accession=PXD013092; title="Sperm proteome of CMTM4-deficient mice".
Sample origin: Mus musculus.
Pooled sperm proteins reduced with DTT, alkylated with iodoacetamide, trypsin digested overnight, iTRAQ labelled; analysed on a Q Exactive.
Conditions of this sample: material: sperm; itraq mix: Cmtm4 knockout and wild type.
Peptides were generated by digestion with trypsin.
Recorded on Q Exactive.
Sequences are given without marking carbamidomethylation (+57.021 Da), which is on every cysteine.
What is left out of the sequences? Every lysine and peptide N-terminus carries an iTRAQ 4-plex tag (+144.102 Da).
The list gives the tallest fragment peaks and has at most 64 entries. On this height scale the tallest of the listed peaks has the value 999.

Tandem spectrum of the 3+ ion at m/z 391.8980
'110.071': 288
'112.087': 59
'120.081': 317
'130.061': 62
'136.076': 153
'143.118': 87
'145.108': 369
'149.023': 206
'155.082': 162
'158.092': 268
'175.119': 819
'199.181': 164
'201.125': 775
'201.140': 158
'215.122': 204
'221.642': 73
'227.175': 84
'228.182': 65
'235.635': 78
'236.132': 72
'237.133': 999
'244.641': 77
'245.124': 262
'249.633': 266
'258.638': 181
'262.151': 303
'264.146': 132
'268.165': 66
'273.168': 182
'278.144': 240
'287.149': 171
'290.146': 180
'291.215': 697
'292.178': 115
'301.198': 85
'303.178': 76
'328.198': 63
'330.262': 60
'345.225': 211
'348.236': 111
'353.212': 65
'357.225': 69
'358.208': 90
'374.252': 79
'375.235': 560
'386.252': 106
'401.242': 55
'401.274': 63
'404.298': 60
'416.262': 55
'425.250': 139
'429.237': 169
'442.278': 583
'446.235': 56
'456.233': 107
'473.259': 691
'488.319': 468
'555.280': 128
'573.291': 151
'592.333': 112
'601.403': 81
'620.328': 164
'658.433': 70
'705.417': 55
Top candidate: FHSGLLLSR (prob. 99%)
Mods: only the fixed ones
Formula: C51[13C]3H88N15[15N]O13
Error: -5.6 ppm
Cleavages seen: 8 of 8
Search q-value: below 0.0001
From protein: Cilia- and flagella- associated protein 210 (Cfap210, A0JLY1)
Protein's organism: Mus musculus
Observed mass: 1172.672 Da
Assignments: 175.12: y1 | 201.13: int LS | 375.24: y3 | 488.32: y4 | 145.11: whole tag | 120.08: Imm-F | 262.15: y2 | 110.07: Imm-H | 158.09: y1-NH3 | 249.63: b3-H2O++ | 245.12: y2-NH3 | 278.14: b4-H2O++ | 215.12: b2++ | 258.64: b3++ | 287.15: b4++ | 429.24: b2 | 199.18: int LL-CO | 573.29: b4 | 555.28: b4-H2O | 292.18: b1 | 358.21: y3-NH3 | 227.18: int LL | 601.40: y5 | 357.23: y3-H2O | 112.09: Imm-R-NH3 | 401.24: a2